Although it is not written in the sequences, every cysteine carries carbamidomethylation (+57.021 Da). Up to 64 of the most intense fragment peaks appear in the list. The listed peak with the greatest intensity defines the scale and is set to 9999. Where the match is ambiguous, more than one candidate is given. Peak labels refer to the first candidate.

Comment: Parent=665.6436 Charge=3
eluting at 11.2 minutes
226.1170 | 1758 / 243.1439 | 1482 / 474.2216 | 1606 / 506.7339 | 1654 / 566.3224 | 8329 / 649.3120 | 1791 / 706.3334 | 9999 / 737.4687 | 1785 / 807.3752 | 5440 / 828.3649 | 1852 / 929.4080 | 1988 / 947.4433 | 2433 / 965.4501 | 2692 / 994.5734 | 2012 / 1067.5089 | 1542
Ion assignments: 226.1170 = b2-NH3, 243.1439 = b2, 474.2216 = y10-H2O++, 506.7339 = b9-H2O++, 649.3120 = y6, 706.3334 = y7, 807.3752 = y8, 828.3649 = b7, 929.4080 = b8, 947.4433 = y10-H2O, 965.4501 = y10
Match: KNPETEETTGTTGSGTQEK [high]
Mass error: +0.7 ppm
Explained intensity: 71%
Cleavages seen: 7 of 18
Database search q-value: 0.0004

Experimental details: Species of origin: Nasonia vitripennis. The enzyme used for digestion was trypsin. The instrument used was Q Exactive HF.